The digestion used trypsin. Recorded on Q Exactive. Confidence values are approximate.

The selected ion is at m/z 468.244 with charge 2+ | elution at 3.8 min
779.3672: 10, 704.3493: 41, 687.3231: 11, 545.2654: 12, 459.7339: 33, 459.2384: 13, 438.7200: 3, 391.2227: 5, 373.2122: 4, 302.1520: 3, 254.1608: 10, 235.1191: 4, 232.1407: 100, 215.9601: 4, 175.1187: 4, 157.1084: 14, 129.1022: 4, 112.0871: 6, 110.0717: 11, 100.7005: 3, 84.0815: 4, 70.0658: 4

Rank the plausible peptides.
RPHPTDGR, near certain

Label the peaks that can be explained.
232.1407 is y2 | 704.3493 is b6 | 459.7339 is prec-NH3^2 | 157.1084 is y1-H2O | 459.2384 is prec-H2O^2 | 545.2654 is y5 | 687.3231 is b6-NH3 | 110.0717 is imm. H | 254.1608 is b2 | 779.3672 is y7 | 112.0871 is imm. R-NH3 | 391.2227 is b3 | 373.2122 is b3-H2O | 235.1191 is int. PH | 175.1187 is y1 | 70.0658 is imm. P

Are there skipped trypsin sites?
None present.